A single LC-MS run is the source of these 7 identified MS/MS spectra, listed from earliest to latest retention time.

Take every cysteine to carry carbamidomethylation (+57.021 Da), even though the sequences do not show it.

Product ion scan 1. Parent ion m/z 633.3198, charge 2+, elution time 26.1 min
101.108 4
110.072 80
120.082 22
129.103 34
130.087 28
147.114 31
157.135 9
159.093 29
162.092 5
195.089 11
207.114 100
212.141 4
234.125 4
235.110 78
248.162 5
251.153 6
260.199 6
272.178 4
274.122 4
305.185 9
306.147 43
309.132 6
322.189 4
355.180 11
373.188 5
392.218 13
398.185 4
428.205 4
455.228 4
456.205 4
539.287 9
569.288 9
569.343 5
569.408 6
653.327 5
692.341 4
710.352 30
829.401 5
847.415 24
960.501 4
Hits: {"SFAIHGNFSGTK": "confident, 99%"}
Peak identities:
a2	207.114
immonium H	110.072
b2	235.110
b3	306.147
y1-H2O	129.103
y1	147.114
y7	710.352
y1-NH3	130.087
y8	847.415
immonium F	120.082
y4	392.218
internal-HG	195.089
b7-H2O++	355.180
y3	305.185
y5	539.287
internal-IH	251.153
internal-HGN	309.132
y8-H2O	829.401
y2	248.162
y6	653.327
y7-H2O	692.341
y9	960.501
internal-HGNF	456.205
immonium K	101.108
internal-AIH	322.189

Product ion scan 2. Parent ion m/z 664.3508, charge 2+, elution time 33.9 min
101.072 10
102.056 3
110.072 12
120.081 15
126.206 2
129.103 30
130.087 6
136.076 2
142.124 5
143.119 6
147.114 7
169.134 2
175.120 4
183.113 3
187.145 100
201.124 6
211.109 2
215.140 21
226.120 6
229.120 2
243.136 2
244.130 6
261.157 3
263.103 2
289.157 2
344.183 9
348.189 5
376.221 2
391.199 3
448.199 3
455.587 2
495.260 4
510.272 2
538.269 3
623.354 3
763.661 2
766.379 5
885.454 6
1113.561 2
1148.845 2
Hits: {"TIEVFDKFSNK": "confident, 99%"}
Peak identities:
a2	187.145
y1-H2O	129.103
b2	215.140
immonium F	120.081
b3	344.183
y1	147.114
internal-EV-CO	201.124
y1-NH3	130.087
y7	885.454
y2-NH3	244.130
y3	348.189
y4	495.260
internal-FDK	391.199
immonium E	102.056
y2	261.157
y5	623.354
internal-FDKF	538.269
internal-IE	243.136
y9	1113.561
internal-FD	263.103
internal-EV	229.120
internal-EV-H2O	211.109

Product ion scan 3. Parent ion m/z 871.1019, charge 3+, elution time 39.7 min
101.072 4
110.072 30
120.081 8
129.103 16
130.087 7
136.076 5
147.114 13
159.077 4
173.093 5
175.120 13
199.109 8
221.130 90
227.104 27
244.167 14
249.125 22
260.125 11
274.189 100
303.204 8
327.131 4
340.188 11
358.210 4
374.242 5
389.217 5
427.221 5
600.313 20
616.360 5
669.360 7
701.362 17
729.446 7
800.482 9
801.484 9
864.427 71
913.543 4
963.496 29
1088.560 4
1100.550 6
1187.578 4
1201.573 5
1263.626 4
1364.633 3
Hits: {"TFPELSNKGSYSLSHVYTPNDVR": "probable, 90%"}
Peak identities:
y2	274.189
a2	221.130
y7	864.427
immonium H	110.072
y8	963.496
internal-PE	227.104
b2	249.125
y5	600.313
y6	701.362
y1	175.120
internal-PEL	340.188
internal-TP	199.109
immonium F	120.081
internal-PELSNK	669.360
y9	1100.550
internal-PELS	427.221
immonium Y	136.076
y3	389.217
y10	1187.578
internal-PND	327.131

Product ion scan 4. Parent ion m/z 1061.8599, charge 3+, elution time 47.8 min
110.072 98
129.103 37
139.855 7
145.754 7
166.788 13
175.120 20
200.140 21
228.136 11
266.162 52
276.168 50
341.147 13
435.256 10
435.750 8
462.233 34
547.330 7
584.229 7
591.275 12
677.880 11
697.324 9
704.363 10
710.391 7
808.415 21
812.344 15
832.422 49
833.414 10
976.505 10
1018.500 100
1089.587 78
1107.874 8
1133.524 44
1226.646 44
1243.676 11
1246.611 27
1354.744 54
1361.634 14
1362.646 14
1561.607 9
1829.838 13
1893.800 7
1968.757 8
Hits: {"NLFNRYPALHKPENQDIDWGALEGETR": "confident, 99%"}
Peak identities:
y9	1018.500
immonium H	110.072
b9	1089.587
b11	1354.744
internal-HK	266.162
y2	276.168
y8	832.422
y10	1133.524
b10	1226.646
y4	462.233
y11	1246.611
b6	808.415
a2	200.140
y1	175.120
y12 isotope	1362.646
y12	1361.634
internal-PEN	341.147
y16	1829.838
y5	591.275
b11++	677.880
b2	228.136
b8	976.505
y6	704.363

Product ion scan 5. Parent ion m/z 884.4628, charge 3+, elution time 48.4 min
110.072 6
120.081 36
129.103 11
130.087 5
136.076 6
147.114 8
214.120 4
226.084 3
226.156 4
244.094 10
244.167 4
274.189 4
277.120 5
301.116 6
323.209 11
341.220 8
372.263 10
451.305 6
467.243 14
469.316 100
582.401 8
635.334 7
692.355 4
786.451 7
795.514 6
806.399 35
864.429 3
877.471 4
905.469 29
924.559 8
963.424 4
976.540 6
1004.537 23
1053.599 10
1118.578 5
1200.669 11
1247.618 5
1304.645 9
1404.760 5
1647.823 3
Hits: {"RYFPAGNVVNEGFFEENVLPPKK": "confident, 98%"}
Peak identities:
y4	469.316
immonium F	120.081
b7	806.399
b8	905.469
b9	1004.537
b3	467.243
internal-PPK	323.209
y1-H2O	129.103
y10	1200.669
y9	1053.599
internal-NE	244.094
y3	372.263
b12	1304.645
y8	924.559
y1	147.114
y5	582.401
b5	635.334
immonium Y	136.076
y7	795.514
a9	976.540
y4-H2O	451.305
internal-NEG	301.116
b11	1247.618
b10	1118.578
y12	1404.760
internal-FE	277.120
y1-NH3	130.087
internal-NV	214.120
a8	877.471
b6	692.355
internal-PK	226.156
internal-NE-H2O	226.084

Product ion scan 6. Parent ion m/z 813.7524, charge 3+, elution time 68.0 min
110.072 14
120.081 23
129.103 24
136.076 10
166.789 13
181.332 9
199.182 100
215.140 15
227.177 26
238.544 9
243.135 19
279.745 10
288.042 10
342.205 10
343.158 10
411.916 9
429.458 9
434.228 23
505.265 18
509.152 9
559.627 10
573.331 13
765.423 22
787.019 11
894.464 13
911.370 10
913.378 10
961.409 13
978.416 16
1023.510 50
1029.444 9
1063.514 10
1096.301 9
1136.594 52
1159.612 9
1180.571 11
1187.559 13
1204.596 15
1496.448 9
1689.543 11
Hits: {"LIDAAKEEYNGVIEEFLATGEK": "probable, 90%"}
Peak identities:
a2	199.182
y10	1136.594
y9	1023.510
b2	227.177
y1-H2O	129.103
immonium F	120.081
y4	434.228
y7	765.423
internal-IE	243.135
y5	505.265
internal-IE-CO	215.140
b11	1204.596
b11-NH3	1187.559
y8	894.464
b3	342.205
immonium Y	136.076

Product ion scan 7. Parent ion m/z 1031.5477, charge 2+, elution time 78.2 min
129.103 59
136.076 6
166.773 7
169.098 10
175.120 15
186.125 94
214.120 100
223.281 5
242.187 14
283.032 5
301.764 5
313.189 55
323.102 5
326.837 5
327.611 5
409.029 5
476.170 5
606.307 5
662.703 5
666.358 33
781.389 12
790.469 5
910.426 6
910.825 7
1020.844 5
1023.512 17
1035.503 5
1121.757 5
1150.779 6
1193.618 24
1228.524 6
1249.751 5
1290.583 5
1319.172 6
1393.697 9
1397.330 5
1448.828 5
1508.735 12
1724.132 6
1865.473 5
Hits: {"NVVLKDAEGILEDLQSYR": "confident, 99%"}
Peak identities:
b2	214.120
a2	186.125
b3	313.189
y5	666.358
y10	1193.618
y8	1023.512
y1	175.120
internal-LK	242.187
y6	781.389
y13	1508.735
y12	1393.697
y7	910.426
immonium Y	136.076

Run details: Material from Homo sapiens was analysed. Sample conditions: clinical group: histologically normal; time: adult; material: B cells; extract: basic reversed-phase peptide fractionation; method: basic reversed-phase fractionation, LTQ Orbitrap Velos; fraction: 21. MS2 fragmentation method: HCD.